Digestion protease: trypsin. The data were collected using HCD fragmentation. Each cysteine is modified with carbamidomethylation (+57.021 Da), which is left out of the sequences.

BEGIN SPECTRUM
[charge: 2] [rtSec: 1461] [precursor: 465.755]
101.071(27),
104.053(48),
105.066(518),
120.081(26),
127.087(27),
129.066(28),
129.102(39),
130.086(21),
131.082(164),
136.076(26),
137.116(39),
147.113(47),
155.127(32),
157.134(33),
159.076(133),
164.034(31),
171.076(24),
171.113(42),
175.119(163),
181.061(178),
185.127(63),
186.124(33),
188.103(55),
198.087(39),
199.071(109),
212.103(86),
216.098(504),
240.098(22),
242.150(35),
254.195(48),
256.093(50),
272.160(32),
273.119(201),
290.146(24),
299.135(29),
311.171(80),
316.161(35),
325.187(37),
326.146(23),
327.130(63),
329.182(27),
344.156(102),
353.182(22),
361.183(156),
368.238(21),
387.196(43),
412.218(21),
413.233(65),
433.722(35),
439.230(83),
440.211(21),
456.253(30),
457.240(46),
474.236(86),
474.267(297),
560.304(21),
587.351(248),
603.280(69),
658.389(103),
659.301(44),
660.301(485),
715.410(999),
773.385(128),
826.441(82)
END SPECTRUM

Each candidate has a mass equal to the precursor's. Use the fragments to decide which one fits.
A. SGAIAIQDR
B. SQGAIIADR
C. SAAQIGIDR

Pick B, SQGAIIADR. A count of matched b and y ions gives 5 for A, 11 for B and 3 for C.

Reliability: 99%
Ions assigned: y1 175.119, y2 290.146, y3 361.183, y4 474.267, y5 587.351, y6 658.389, y7 715.410, b2 216.098, b3 273.119, b4 344.156, b5 457.240, y4-18 456.253, y8-17 826.441, y8-18^2 413.233, b2-18 198.087, b2-17 199.071, b3-17 256.093, b4-18 326.146, b4-17 327.130, b5-18 439.230, b5-17 440.211, a2 188.103, a4 316.161, internal GA 129.066, internal AI-28 157.134, internal AI 185.127, internal GAI 242.150, immonium Q 101.071